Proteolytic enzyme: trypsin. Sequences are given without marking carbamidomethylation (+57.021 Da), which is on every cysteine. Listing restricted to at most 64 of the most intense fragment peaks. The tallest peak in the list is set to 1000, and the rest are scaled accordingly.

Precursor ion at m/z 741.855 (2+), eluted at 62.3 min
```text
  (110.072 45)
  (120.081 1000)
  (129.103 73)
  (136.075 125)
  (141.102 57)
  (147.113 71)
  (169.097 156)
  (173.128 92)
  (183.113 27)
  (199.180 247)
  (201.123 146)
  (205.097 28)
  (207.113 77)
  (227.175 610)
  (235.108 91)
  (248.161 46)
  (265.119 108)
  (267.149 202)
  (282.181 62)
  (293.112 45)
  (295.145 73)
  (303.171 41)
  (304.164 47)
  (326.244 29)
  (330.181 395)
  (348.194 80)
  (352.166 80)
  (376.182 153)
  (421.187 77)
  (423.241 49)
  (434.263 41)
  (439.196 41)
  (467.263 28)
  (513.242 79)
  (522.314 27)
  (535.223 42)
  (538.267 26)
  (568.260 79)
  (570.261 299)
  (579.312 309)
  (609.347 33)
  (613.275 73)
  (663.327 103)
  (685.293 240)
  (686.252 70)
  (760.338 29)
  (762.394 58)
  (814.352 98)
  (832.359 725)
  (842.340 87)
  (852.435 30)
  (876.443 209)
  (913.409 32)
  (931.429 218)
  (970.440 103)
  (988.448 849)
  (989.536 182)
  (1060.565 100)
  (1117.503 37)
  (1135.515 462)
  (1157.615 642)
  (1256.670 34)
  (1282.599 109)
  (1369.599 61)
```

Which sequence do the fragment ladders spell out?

Precursor: m/z 741.855; charge: 2+; neutral mass: 1481.695 Da.

y series from the C-terminal end, starting value H2O + H+ (19.018):
y1 147.113: +128.095 = K
y 376.182: +229.069 = a gap (could be D + N, in either order)
y 513.242: +137.060 = H
y 570.261: +57.019 = G
y 685.293: +115.032 = D
y 832.359: +147.066 = F
y 931.429: +99.070 = V
y 988.448: +57.019 = G
y 1135.515: +147.067 = F
y 1282.599: +147.084 = F
Intact peptide (MH+) less the final y ion: 200.10 = a gap (could be L/I + S, or T + V, in either order)

With a proton (1.007) as the starting point, the b ladder from the N-terminus reads:
b2 201.123: +200.116 = a gap (could be L/I + S, or T + V, in either order)
b3 348.194: +147.071 = F

So far the sequence reads <gap 200.116>FFGVFDGH<gap 229.069>K, with masses in place of the unread parts.

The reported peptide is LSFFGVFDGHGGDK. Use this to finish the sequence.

200.116: LS, 200.116 by calculation
229.069: GGD, 229.070 by calculation
Total: 1481.694 Da calculated, 1481.695 Da from the precursor.

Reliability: 99%
Identified fragments:
- immonium H, 110.072
- immonium F, 120.081
- y1-H2O, 129.103
- y1, 147.113
- a2, 173.128
- b2-H2O, 183.113
- b2, 201.123
- internal FG, 205.097
- internal SF-CO, 207.113
- internal SF, 235.108
- internal FF-CO, 267.149
- internal FF, 295.145
- internal FGV, 304.164
- b3-H2O, 330.181
- b3, 348.194
- internal FFG, 352.166
- y4, 376.182
- internal SFFG, 439.196
- y5, 513.242
- y11++, 568.260
- y6, 570.261
- y7, 685.293
- y8-H2O, 814.352
- y8, 832.359
- y9-H2O, 913.409
- y9, 931.429
- y10-H2O, 970.440
- y10, 988.448
- y11-H2O, 1117.503
- y11, 1135.515
- y12, 1282.599
- y13, 1369.599
Further peaks fit a co-eluting peptide: LLVPAINVNDSVTK, 2+, precursor 741.93. Ions: b2 227.175, y2 248.161, b3 326.244, y4 434.263, y6 663.327, y7 762.394, y8 876.443, y10 1060.565, y11 1157.615